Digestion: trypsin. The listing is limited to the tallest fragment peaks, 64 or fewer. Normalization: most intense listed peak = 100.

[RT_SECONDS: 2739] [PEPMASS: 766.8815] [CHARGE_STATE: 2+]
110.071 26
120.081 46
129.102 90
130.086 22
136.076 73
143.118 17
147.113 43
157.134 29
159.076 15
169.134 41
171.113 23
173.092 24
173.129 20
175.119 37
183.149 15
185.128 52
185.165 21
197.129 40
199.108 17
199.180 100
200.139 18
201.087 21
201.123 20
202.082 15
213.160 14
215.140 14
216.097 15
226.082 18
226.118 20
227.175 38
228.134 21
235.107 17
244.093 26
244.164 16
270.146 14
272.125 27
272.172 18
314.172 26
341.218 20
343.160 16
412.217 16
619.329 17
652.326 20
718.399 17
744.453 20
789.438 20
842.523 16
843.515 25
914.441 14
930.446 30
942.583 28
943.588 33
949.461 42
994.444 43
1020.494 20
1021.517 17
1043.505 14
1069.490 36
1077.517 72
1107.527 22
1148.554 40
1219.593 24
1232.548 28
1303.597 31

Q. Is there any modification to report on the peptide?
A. Modified: yes (carbamidomethylation on C8).

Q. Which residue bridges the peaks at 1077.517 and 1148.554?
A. Gap 71.037: alanine (A), residue mass 71.037.

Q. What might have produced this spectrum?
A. IAEAAGAC(cam)AVMALER, probability 99%

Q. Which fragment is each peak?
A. 1077.517 [y10] | 185.128 [b2] | 949.461 [y8] | 1148.554 [y11] | 175.119 [y1] | 157.134 [a2] | 272.125 [internal AEA] | 314.172 [b3] | 1219.593 [y12] | 1020.494 [y9] | 619.329 [y5] | 718.399 [y6] | 343.160 [internal AEAA] | 914.441 [b10]

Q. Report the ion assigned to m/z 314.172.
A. At m/z 314.172: b3, corresponding to the first 3 residues (IAE), charge 1+.

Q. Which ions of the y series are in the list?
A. y1, y5, y6, y8, y9, y10, y11 and y12.